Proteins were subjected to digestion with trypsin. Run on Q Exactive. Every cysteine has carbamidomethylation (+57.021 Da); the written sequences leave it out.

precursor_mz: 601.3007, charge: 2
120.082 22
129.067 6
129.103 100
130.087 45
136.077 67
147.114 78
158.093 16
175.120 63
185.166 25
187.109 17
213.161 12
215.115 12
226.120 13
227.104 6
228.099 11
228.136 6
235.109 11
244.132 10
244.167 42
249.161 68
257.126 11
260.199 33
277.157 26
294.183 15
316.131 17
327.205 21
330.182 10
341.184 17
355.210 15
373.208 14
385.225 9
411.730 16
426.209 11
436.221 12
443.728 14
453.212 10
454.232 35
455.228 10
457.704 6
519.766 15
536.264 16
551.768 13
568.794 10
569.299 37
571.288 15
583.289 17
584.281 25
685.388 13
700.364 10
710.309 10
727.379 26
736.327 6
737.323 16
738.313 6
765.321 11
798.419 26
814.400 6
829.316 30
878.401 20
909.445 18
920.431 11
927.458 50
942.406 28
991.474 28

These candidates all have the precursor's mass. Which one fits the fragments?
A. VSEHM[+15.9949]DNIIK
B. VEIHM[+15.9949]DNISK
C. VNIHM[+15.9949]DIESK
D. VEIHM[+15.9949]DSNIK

Option A: VSEHM[+15.9949]DNIIK. Matches (b and y ions) = 8 for A, 2 for B, 3 for C and 4 for D.

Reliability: 99%
Marked peaks:
| m/z | ion |
|---|---|
| 147.114 | y1 |
| 260.199 | y2 |
| 443.728 | y7++ |
| 551.768 | y9++ |
| 187.109 | b2 |
| 453.212 | b4 |
| 829.316 | b7 |
| 942.406 | b8 |
| 129.103 | y1-H2O |
| 130.087 | y1-NH3 |
| 685.388 | y6-CH4SO |
| 411.730 | y7-CH4SO++ |
| 519.766 | y9-CH4SO++ |
| 765.321 | b7-CH4SO |
| 878.401 | b8-CH4SO |
| 569.299 | p-CH4SO++ |